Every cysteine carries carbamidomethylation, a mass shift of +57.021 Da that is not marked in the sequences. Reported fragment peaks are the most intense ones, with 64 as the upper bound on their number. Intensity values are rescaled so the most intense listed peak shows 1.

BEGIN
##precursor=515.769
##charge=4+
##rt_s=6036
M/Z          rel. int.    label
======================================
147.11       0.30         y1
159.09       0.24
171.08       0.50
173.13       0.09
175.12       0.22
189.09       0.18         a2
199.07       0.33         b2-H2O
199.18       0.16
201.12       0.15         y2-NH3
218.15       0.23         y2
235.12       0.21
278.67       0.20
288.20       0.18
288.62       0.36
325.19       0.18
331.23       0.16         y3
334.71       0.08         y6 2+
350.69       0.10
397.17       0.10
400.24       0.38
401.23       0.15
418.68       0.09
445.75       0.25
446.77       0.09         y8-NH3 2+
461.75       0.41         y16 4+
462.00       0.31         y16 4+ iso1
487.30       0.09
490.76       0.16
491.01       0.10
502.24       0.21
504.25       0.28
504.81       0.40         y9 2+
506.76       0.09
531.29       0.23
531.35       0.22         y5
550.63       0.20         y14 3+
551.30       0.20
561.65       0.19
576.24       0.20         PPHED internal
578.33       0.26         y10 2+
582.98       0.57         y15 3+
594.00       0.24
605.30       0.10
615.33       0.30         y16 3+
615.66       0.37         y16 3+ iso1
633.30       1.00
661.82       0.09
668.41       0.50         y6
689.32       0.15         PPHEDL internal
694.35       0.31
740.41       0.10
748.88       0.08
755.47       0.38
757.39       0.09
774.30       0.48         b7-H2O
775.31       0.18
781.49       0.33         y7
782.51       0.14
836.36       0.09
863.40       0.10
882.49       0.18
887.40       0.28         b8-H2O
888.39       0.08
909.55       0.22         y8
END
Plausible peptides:
1. ESPPHEDLM(+15.99)VQIHSILAK (confidence 0.99)
PTMs: oxidation on M9 | Chemical formula: C90H146N24O29S | Explained intensity: 45% | Species: Homo sapiens | Measured neutral mass: 2059.047 Da | Order not shown by the fragments: E1-S2, H5-L8, S14-I15

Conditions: In terms of species, the sample is from Homo sapiens. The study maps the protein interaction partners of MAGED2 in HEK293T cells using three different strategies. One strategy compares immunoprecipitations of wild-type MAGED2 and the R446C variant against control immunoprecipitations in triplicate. Sample details: strain: HEK293T; material: cells. The protease used was trypsin. Method used for fragmentation: HCD.